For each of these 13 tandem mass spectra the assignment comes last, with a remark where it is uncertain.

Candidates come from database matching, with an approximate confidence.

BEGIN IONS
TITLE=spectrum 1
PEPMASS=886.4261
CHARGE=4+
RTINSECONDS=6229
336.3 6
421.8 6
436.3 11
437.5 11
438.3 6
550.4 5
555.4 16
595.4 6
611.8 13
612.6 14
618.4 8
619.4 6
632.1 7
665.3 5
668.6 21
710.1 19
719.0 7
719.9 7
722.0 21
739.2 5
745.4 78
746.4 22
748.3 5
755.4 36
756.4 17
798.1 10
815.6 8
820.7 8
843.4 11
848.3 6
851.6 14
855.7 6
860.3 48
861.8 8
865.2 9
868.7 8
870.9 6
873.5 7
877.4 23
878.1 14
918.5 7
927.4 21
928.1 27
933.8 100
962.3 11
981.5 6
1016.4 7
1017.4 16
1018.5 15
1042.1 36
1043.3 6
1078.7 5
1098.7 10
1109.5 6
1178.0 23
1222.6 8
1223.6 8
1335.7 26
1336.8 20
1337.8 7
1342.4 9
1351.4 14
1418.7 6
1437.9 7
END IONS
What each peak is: b5+ = 745.4, b5+ 13C = 746.4, y14++ = 798.1, y15++ = 861.8, y16++ = 918.5, y25+++ = 933.8, y17++ = 962.3, y18++ = 1042.1, y19++ = 1098.7, y21++ = 1178.0, y24-H2O++ = 1342.4, y24++ = 1351.4
Top candidate: (+229.16)-SSVELPPYSGTLC(+57.02)SIQAEDELPDAGQEHQR, 90%
Organism: Mus musculus

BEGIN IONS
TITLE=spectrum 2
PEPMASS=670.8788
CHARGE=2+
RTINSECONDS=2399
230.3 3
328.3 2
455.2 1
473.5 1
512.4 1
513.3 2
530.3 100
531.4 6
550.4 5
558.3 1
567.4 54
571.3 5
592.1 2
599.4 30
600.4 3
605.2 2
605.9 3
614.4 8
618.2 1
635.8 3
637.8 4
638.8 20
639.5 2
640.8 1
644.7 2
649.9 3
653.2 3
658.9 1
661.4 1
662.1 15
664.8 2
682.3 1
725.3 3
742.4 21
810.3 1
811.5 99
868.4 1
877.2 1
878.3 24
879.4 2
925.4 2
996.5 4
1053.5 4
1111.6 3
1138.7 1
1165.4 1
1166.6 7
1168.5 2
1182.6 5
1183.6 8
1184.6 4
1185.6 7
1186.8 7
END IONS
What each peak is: y6+ = 530.3, y6+ 13C = 531.4, y9++ = 550.4, a3+ = 571.3, b3+ = 599.4, b3+ 13C = 600.4, y10++ = 614.4, precursor-H2O++ = 662.1, y8+ = 742.4, b5+ = 811.5, b8+ = 996.5, b9+ = 1053.5, b10+ = 1166.6
Top candidate: (+42.01)-AQK(+229.16)PDGGAGLR, 99%
Organism: Mus musculus

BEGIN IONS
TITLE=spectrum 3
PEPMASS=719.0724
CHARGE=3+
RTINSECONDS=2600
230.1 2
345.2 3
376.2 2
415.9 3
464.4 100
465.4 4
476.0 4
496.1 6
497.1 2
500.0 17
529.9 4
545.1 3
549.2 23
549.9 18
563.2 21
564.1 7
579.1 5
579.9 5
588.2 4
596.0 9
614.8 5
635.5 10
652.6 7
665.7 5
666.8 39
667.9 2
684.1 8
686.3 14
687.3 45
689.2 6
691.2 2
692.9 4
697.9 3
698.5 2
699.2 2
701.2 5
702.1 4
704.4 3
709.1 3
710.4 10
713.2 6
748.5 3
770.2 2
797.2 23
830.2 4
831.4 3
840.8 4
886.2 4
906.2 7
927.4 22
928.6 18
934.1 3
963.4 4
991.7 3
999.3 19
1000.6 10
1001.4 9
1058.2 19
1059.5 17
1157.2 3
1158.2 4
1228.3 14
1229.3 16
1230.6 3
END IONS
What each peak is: b1+ = 345.2, y1+ = 376.2, y4++ = 464.4, b2+ = 476.0, y5++ = 500.0, b3-H2O+ = 545.1, y6++ = 549.2, b3+ = 563.2, b3+ 13C = 564.1, b9++ = 579.1, b10++ = 614.8, y8++ = 635.5, y10++ = 748.5, y11++ = 797.2, b6+ = 886.2, y4+ = 927.4, b8+ = 1058.2, b9+ = 1157.2, b10+ = 1228.3
Top candidate: (+229.16)-DMSPPEGDVAPPK(+229.16)K(+229.16), 99%
Organism: Mus musculus

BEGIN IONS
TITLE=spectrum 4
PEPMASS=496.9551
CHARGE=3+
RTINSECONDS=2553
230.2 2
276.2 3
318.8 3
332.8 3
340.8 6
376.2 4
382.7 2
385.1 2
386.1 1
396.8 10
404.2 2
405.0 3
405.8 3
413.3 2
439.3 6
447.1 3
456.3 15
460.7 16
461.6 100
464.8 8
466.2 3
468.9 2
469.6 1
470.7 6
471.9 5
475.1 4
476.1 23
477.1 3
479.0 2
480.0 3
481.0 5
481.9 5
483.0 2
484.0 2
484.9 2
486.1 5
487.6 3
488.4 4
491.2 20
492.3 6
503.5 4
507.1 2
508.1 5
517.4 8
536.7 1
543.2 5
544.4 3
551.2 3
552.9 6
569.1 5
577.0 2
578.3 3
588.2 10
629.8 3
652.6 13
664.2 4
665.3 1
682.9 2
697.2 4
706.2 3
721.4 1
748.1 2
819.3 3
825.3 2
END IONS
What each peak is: y4+ = 385.1, b5++ = 396.8, y5+ = 456.3, b6++ or y9-H2O++ = 460.7, b2+ = 480.0, precursor-H2O+++ = 491.2, b7++ = 517.4, b3+ = 551.2, y6+ = 569.1, b9++ = 588.2, b4+ = 664.2, b4+ 13C = 665.3, y7+ = 697.2, y8+ = 825.3
Top candidate: (+229.16)-IHALQQIAATHG, 99%
Organism: Mus musculus

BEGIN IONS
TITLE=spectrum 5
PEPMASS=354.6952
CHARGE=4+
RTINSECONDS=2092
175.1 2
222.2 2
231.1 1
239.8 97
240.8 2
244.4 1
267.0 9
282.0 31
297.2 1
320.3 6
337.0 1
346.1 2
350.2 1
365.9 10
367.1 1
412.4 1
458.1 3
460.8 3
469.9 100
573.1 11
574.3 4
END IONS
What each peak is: y3++ = 239.8, y6+++ = 282.0, y7+++ = 320.3, y5++ = 365.9, b2+ = 458.1, b6-H2O++ = 460.8, b6++ = 469.9, b3+ = 573.1, b3+ 13C = 574.3
Top candidate: (+229.16)-IDDLHDFRR, 99%
Organism: Mus musculus

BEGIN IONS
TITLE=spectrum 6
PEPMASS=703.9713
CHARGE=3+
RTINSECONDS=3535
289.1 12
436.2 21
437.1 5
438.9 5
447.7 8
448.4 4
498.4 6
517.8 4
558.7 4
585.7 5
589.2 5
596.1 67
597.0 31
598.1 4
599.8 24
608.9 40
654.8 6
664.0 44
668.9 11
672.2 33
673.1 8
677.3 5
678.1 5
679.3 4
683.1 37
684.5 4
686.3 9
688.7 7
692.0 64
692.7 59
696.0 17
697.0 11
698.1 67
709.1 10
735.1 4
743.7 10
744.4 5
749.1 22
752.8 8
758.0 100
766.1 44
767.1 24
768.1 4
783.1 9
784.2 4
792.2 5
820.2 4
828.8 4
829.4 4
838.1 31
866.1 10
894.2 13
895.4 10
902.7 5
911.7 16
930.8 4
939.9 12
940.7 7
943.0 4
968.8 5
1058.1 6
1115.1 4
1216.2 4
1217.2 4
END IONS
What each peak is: y3+ = 289.1, y4+ = 436.2, y4+ 13C = 437.1, y8++ = 447.7, y5+ = 596.1, y5+ 13C = 597.0, b9-H2O++ = 599.8, b9++ = 608.9, y12++ = 664.0, b4-H2O+ = 678.1, b4+ = 696.0, precursor-H2O+++ = 698.1, y6+ = 709.1, y7-NH3+ or b12-H2O++ = 749.1, b12++ = 758.0, y7+ = 766.1, y7+ 13C = 767.1, b5+ = 783.1, b5+ 13C = 784.2, b13-H2O++ = 828.8, b13++ = 838.1, y16-H2O++ = 866.1, y8+ = 894.2, b14++ = 911.7, b15-H2O++ = 930.8, b15++ = 939.9, b7+ = 1058.1, b8+ = 1115.1, b9+ = 1216.2, b9+ 13C = 1217.2
Top candidate: (+229.16)-MDGYSC(+57.02)DGTQGIC(+57.02)FGGR, 99%
Organism: Mus musculus

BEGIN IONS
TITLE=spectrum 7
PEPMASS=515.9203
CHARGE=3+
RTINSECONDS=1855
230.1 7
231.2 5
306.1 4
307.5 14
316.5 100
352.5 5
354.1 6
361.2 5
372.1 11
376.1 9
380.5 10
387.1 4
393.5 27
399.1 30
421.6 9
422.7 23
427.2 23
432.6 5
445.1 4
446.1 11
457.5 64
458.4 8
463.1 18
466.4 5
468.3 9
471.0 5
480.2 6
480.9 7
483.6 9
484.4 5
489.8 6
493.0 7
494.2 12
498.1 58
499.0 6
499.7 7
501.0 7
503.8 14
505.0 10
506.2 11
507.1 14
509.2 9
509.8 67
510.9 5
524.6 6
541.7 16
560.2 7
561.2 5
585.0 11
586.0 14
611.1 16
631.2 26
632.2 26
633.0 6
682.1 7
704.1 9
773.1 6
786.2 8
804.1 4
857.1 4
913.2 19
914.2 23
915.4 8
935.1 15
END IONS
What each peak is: y5++ = 306.1, y3+ = 399.1, y7++ = 421.6, b5++ = 432.6, b6++ = 468.3, y4-H2O+ = 480.2, y4+ = 498.1, y4+ 13C = 499.0, b2-NH3+ = 501.0, precursor-H2O+++ = 509.8, b7++ = 524.6, y5+ = 611.1, y6+ = 682.1, b4+ = 704.1, b6+ = 935.1
Top candidate: (+229.16)-QC(+57.02)ADC(+57.02)ALVSHR, 98%
Organism: Mus musculus

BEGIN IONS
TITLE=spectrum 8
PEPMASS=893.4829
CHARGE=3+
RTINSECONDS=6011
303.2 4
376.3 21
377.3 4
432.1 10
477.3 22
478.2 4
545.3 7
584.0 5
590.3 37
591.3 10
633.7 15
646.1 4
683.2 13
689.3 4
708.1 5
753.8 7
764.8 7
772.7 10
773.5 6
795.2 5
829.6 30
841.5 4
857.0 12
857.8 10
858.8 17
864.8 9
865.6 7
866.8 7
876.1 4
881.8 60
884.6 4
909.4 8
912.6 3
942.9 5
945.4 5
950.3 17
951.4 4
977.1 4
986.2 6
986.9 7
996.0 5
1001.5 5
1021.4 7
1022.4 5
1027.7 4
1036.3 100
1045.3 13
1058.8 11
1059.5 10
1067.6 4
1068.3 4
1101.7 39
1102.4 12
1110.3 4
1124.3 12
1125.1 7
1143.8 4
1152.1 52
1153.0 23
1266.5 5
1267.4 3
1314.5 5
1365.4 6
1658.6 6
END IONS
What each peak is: a1+ = 303.2, y1+ = 376.3, y1+ 13C = 377.3, y2+ = 477.3, y2+ 13C = 478.2, y3+ = 590.3, y3+ 13C = 591.3, y4+ = 689.3, b12++ = 772.7, b13++ = 829.6, b14++ = 864.8, y6+ = 950.3, y6+ 13C = 951.4, b7+ = 1001.5, y7+ = 1021.4, y7+ 13C = 1022.4, b17-H2O++ = 1036.3, b17++ = 1045.3, y17++ = 1059.5, b18++ = 1101.7, b19++ = 1152.1
Top candidate: (+229.16)-TDDVLDLNNSDLIAC(+57.02)TVITK(+229.16), 90%
Organism: Mus musculus

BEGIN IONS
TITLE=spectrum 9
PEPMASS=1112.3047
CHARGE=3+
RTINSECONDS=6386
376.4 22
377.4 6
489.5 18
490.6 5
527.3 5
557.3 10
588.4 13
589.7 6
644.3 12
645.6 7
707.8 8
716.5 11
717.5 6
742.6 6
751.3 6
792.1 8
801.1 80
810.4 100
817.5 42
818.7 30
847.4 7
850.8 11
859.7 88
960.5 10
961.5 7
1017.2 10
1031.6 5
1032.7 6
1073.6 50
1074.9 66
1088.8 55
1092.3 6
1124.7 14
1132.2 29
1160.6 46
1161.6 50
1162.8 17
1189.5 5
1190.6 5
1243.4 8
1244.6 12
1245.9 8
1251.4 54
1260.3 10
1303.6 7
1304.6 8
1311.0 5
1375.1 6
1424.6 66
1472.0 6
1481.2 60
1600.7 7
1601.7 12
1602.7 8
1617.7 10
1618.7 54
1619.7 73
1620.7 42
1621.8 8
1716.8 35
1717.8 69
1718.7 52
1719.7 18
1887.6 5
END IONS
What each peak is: y1+ = 376.4, y1+ 13C = 377.4, y2+ = 489.5, y2+ 13C = 490.6, y3+ = 588.4, y4+ = 716.5, y4+ 13C = 717.5, y13++ = 810.4, y5+ = 817.5, b5+ = 847.4, y14++ = 859.7, b6+ = 960.5, b6+ 13C = 961.5, y7+ = 1031.6, b7+ or b18++ = 1073.6, y8+ = 1088.8, b8+ = 1160.6, y9+ = 1189.5, y22++ = 1244.6, y10+ = 1303.6, y13-NH3+ = 1601.7, y13-NH3+ 13C = 1602.7, b13+ = 1617.7, y13+ = 1618.7, b14+ = 1716.8, y14+ = 1717.8, y14+ 13C = 1718.7
Top candidate: (+229.16)-TFQLQLLSPSSSVVPAFNTGTITQVIK(+229.16), 99%
Organism: Mus musculus

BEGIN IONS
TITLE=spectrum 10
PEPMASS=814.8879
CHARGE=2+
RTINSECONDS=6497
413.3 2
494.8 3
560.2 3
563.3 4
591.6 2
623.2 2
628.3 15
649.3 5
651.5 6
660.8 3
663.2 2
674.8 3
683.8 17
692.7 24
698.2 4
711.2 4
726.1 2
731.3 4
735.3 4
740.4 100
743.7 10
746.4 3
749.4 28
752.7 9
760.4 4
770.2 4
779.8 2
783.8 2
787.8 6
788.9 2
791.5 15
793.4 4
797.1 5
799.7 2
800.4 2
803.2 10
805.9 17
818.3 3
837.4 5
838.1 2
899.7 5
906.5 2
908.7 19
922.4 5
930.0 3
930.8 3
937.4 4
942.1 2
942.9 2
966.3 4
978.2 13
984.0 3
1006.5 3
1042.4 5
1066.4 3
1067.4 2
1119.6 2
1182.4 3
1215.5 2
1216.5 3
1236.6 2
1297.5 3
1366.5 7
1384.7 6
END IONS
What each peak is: b3+ = 563.3, y6+ = 663.2, b5-H2O+ = 731.3, b5+ = 749.4, precursor-H2O++ = 805.9, y9+ = 937.4, b7+ = 966.3, y10+ = 1066.4, y12+ = 1236.6, b10+ = 1297.5, b11-H2O+ = 1366.5, b11+ = 1384.7
Top candidate: (+229.16)-YGLEGGC(+57.02)TDDSLL, 99%
Organism: Mus musculus

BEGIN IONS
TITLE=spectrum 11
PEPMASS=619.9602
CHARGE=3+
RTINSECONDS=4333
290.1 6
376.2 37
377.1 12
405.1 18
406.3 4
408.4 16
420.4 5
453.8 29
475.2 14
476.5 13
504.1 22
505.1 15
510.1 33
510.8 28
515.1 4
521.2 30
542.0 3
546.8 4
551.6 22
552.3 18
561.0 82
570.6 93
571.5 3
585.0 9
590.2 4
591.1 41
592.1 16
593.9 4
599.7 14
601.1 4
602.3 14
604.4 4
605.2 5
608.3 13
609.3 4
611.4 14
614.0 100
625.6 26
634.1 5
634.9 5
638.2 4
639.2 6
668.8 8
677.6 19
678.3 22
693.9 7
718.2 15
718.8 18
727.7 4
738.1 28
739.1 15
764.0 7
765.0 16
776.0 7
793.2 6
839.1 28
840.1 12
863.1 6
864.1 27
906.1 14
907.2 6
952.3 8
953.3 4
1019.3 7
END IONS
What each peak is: y2+ = 290.1, y3+ = 405.1, y8++ = 476.5, y4+ = 504.1, b7++ = 510.1, b8-H2O++ = 551.6, b8++ = 561.0, y5+ = 591.1, y5+ 13C = 592.1, precursor-H2O+++ = 614.0, b10-H2O++ = 668.8, b10++ = 677.6, b11-H2O++ = 718.2, y6+ = 738.1, y6+ 13C = 739.1, b5+ = 793.2, y7+ = 839.1, y7+ 13C = 840.1, b6+ = 906.1, b6+ 13C = 907.2, y8+ = 952.3, y8+ 13C = 953.3, b7+ = 1019.3
Top candidate: (+229.16)-GADC(+57.02)C(+57.02)LLTFSVDDR, 99%
Organism: Mus musculus

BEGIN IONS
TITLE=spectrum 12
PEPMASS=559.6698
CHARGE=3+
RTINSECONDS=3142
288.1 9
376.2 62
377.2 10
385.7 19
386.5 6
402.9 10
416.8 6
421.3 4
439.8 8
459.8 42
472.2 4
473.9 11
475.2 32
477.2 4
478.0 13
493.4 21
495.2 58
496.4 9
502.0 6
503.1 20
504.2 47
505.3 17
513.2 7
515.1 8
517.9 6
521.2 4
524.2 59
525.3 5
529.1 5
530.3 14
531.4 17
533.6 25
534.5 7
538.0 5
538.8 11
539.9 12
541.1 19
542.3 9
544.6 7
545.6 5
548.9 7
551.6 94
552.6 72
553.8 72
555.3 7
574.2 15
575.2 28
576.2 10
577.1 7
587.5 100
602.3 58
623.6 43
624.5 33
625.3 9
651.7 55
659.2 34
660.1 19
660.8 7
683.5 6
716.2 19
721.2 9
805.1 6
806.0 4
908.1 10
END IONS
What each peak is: y3++ = 288.1, y1+ = 376.2, y1+ 13C = 377.2, b7++ = 473.9, b8-H2O++ = 493.4, y2+ = 504.2, y2+ 13C = 505.3, a3+ = 530.3, b9++ = 551.6, y3+ = 575.2, y3+ 13C = 576.2, b10++ = 587.5, b11++ = 651.7, b4+ = 659.2, b4+ 13C = 660.1
Top candidate: (+229.16)-SQLTSLSGVAQK(+229.16), 70%; (+229.16)-NWGEEK(+229.16)VK(+229.16), 15%

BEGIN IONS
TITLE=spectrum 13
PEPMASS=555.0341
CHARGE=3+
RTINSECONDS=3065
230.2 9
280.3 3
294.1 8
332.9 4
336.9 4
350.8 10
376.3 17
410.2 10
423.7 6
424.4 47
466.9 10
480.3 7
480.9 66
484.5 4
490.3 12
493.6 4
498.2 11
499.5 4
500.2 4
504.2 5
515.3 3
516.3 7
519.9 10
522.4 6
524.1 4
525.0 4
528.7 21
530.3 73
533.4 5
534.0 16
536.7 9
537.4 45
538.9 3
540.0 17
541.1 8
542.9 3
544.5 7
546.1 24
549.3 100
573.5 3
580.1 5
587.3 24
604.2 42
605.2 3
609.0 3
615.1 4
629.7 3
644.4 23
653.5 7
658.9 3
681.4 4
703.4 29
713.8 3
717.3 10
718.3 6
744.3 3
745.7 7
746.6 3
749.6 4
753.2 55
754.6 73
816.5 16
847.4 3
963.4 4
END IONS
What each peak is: b2++ = 350.8, y1+ = 376.3, b3++ = 424.4, b4++ = 480.9, y2+ = 490.3, b5++ = 530.3, y7++ = 538.9, precursor-H2O+++ = 549.3, b1+ or b6++ = 587.3, y3+ = 604.2, y3+ 13C = 605.2, b7++ = 644.4, y4+ = 703.4, y5+ = 816.5
Top candidate: (+229.16)-K(+229.16)LFLVNNK(+229.16), 99%
Organism: Mus musculus

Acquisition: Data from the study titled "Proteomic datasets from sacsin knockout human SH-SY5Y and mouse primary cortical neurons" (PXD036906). Organism of origin: Mus musculus. The protease used was trypsin. The peptide ions were fragmented by CID. Expect fragment mass errors of up to 0.5 m/z.